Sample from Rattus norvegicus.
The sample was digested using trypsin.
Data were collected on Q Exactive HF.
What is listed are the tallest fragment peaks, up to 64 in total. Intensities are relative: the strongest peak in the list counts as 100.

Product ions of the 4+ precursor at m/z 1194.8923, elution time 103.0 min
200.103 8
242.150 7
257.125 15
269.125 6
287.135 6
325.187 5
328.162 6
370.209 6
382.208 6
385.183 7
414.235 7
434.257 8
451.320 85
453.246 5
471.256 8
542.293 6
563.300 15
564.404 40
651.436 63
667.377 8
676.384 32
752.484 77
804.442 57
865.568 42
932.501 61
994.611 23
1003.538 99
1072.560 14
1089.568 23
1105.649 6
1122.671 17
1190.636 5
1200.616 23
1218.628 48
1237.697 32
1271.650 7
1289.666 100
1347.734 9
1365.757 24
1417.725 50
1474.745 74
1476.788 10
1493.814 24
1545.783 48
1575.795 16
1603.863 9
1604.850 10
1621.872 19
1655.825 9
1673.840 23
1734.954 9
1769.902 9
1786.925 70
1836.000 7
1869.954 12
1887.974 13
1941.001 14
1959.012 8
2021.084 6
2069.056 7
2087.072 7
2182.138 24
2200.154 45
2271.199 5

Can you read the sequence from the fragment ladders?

With a charge of 4+, the precursor at m/z 1194.8923 amounts to 4775.540 Da as a neutral molecule.

y series, read from the C-terminus, starting from water plus a proton (19.018):
y1 451.320: +432.302 = K(+304.21)
y2 564.404: +113.084 = L/I
y3 651.436: +87.032 = S
y4 752.484: +101.048 = T
y5 865.568: +113.084 = L/I
y6 994.611: +129.043 = E
y7 1122.671: +128.060 = Q
y8 1237.697: +115.026 = D
y9 1365.757: +128.060 = Q
y10 1493.814: +128.057 = Q
y11 1621.872: +128.058 = Q
y12 1734.954: +113.082 = L/I
y13 1836.000: +101.046 = T
y15 2021.084: +185.084 = possibly A + N, or G + Q
Subtract the last y ion from the whole peptide (MH+): 2755.46 = a gap, left open

b series (read from the N-terminus; start 1.007, a proton):
b1 434.257: +433.250 = E with the terminal +304.21
b2 563.300: +129.043 = E
b3 676.384: +113.084 = L/I
b4 804.442: +128.058 = Q
b5 932.501: +128.059 = Q
b6 1003.538: +71.037 = A
b8 1218.628: +215.090 = possibly N + T, or Q + S
b9 1289.666: +71.038 = A
b10 1417.725: +128.059 = Q
b11 1474.745: +57.020 = G
b12 1545.783: +71.038 = A
b13 1673.840: +128.057 = Q
b14 1786.925: +113.085 = L/I
b15 1887.974: +101.049 = T
b16 1959.012: +71.038 = A
b17 2087.072: +128.060 = Q
b18 2200.154: +113.082 = L/I
b19 2271.199: +71.045 = A

Between the cleavages of b 2271.199 and y 2021.084, by the precursor mass: 485.27 = a gap, left open

What the steps support is [+304.2071]-EELQQA[215.090 Da]AQGAQLTAQLA[485.27 Da][185.084 Da]TLQQQDQELTSLK[+304.2071]; they leave the rest open. L is written for L/I.

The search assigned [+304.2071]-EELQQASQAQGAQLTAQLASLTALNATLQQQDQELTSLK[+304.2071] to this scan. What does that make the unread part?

215.090 Da is SQ, whose residues add up to 215.091.
485.27 Da is SLTAL, whose residues add up to 485.285.
185.084 Da is NA, whose residues add up to 185.080.
Whole peptide: calculated 4775.544 Da, measured 4775.540.

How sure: high
Marked peaks:
200.103	internal-QA
242.150	internal-LQ
257.125	internal-QQ
269.125	internal-QAS-H2O
287.135	internal-QAS
328.162	internal-QQA
370.209	internal-LQQ
385.183	internal-QQQ
414.235	internal-AQLT
434.257	b1
451.320	y1
471.256	internal-TLQQ
563.300	b2
564.404	y2
651.436	y3
676.384	b3
752.484	y4
804.442	b4
865.568	y5
932.501	b5
994.611	y6
1003.538	b6
1072.560	b7-H2O
1105.649	y7-NH3
1122.671	y7
1190.636	prec-NH3⁴⁺
1200.616	b8-H2O
1218.628	b8
1237.697	y8
1271.650	b9-H2O
1289.666	b9
1347.734	y9-H2O
1365.757	y9
1417.725	b10
1474.745	b11
1476.788	y10-NH3
1493.814	y10
1545.783	b12
1603.863	y11-H2O
1604.850	y11-NH3
1621.872	y11
1655.825	b13-H2O
1673.840	b13
1734.954	y12
1769.902	b14-NH3
1786.925	b14
1836.000	y13
1869.954	b15-H2O
1887.974	b15
1941.001	b16-H2O
1959.012	b16
2021.084	y15
2069.056	b17-H2O
2087.072	b17
2182.138	b18-H2O
2200.154	b18
2271.199	b19